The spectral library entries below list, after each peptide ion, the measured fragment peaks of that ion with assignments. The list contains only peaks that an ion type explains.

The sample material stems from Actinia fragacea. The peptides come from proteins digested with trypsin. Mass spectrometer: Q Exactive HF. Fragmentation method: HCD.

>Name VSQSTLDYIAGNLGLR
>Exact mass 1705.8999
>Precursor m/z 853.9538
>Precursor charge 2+
MZ	I(rel)	Ion
1091.579	100	y10
700.406	87	y7
976.552	67	y9
1204.662	59	y11
813.490	53	y8
629.370	51	y6
1392.743	44	y13
1305.712	41	y12
101.071	39	Q immonium
216.097	26	SQ internal
297.155	16	b3-H2O
345.224	14	y3
175.118	13	y1
315.165	7	b3
187.107	7	b2
458.306	6	y4
402.197	6	b4
751.895	6	y14-H2O++
485.233	5	b5-H2O
303.128	5	SQS internal
285.118	5	SQS-H2O internal
598.315	5	b6-H2O
503.243	5	b5
228.134	4	NL internal
Conf.: near certain